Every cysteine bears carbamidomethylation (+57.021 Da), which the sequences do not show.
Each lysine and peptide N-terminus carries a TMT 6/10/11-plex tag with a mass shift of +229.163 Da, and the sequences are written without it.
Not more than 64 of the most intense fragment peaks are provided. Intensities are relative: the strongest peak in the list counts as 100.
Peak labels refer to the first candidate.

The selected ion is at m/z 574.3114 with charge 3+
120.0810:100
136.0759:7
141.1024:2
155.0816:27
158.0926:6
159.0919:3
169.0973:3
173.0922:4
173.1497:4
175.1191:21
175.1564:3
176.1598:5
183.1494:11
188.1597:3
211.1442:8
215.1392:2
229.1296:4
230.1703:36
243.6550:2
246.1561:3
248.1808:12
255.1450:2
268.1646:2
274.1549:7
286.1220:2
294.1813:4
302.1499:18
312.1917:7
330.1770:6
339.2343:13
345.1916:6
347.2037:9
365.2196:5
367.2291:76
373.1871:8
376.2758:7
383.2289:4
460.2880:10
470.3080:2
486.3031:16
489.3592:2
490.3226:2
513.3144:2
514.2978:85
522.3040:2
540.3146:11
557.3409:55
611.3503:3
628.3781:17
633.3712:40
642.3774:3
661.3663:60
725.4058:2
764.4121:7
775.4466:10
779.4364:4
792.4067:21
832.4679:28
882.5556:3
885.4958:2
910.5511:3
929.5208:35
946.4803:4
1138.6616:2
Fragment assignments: 120.0810 is immonium F, 141.1024 is internal AP-CO, 155.0816 is internal PG, 158.0926 is y1-NH3, 169.0973 is internal AP, 173.0922 is internal TA, 175.1191 is y1, 183.1494 is internal PL-CO, 211.1442 is internal PL, 215.1392 is internal LT, 229.1296 is y2-NH3, 230.1703 is intact tag, 246.1561 is y2, 286.1220 is internal MPG, 294.1813 is internal PLT-H2O, 302.1499 is internal PGF, 312.1917 is internal PLT, 330.1770 is y3-NH3, 339.2343 is a1, 347.2037 is y3, 367.2291 is b1, 373.1871 is internal PGFA, 383.2289 is internal APLT, 460.2880 is y4, 486.3031 is a2, 514.2978 is b2, 540.3146 is y5-NH3, 557.3409 is y5, 611.3503 is y6-NH3, 628.3781 is y6, 633.3712 is a3, 661.3663 is b3, 764.4121 is a4, 775.4466 is y7, 792.4067 is b4, 832.4679 is y8, 929.5208 is y9, 946.4803 is b6
Leading candidate: HFFMPGFAPLTAR 0.99
Matched intensity: 89%
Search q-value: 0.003
Measured neutral mass: 1719.912 Da
Cleavage: one end was not made by the enzyme

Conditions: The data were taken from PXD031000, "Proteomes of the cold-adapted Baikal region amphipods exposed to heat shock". Recorded for this sample: organism: Eulimnogammarus verrucosus; material: whole body; mixed conditions: heat shock (24.6 °C, 24 h), control 6 °C before and after exposition, pooled reference. Protease for the digest: trypsin. Instrument: Q Exactive. The peak lists were processed by MaxQuant, which moves fragments of known charge to their 1+ m/z.